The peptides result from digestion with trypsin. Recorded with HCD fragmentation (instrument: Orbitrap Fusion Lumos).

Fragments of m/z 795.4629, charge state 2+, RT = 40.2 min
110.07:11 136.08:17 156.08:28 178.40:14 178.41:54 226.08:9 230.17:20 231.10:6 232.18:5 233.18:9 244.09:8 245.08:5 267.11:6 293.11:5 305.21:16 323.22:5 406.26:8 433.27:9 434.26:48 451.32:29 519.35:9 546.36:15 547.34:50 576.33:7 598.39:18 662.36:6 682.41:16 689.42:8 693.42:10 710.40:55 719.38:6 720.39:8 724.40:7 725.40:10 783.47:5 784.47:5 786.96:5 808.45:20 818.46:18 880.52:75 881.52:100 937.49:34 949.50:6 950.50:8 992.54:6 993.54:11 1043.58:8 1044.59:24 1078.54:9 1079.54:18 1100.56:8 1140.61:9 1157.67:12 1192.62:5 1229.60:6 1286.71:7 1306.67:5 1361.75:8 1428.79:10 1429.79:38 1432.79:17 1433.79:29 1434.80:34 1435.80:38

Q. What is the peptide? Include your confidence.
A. [+304.2071]-ELYPGQFK[+304.2071]
Estimated confidence: confident, 99%

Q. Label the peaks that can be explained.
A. 451.32 -> y1 | 598.39 -> y2 | 783.47 -> y4 | 880.52 -> y5 | 1043.58 -> y6 | 434.26 -> b1 | 547.34 -> b2 | 710.40 -> b3 | 992.54 -> b6 | 406.26 -> a1 | 519.35 -> a2 | 682.41 -> a3 | 136.08 -> immonium Y | 305.21 -> tag ion | 784.47 -> y4 M+1